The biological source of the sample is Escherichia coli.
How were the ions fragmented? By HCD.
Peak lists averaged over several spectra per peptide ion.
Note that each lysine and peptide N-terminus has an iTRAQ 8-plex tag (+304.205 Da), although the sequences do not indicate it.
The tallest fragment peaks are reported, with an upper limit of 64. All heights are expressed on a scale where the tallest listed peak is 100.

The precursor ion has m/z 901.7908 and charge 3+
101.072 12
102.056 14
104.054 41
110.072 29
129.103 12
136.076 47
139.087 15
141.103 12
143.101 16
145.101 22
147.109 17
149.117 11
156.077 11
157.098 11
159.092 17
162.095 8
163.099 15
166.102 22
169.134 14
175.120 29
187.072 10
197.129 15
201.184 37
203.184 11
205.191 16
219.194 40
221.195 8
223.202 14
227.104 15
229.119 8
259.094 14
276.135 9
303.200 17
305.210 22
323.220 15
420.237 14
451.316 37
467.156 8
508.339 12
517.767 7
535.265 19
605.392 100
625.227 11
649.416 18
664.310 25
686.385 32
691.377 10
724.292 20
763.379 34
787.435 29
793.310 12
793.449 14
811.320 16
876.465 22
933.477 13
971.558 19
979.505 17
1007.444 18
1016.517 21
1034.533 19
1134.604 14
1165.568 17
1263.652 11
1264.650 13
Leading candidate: DN(deam)EVLGTMIGNFQGEGMPGK
Estimated probability: 0.99
Modifications: deamidation on N2 | Elemental formula: C102[13C]14H187N29[15N]2O38S2 | Calculated mass: 2702.3505 Da | Share of listed intensity explained: 38% | Backbone bonds with an ion: 13 of 19 | Organism: Escherichia coli
Fragment assignments: {"101.072": "imm. Q", "102.056": "imm. E", "104.054": "imm. M", "303.200": "y3++", "305.210": "whole tag", "420.237": "b1", "451.316": "y1", "508.339": "y2", "535.265": "b2", "605.392": "y3", "664.310": "b3", "763.379": "b4", "793.449": "y5", "876.465": "b5", "933.477": "b6", "979.505": "y7", "1016.517": "b7-H2O", "1034.533": "b7", "1165.568": "b8"}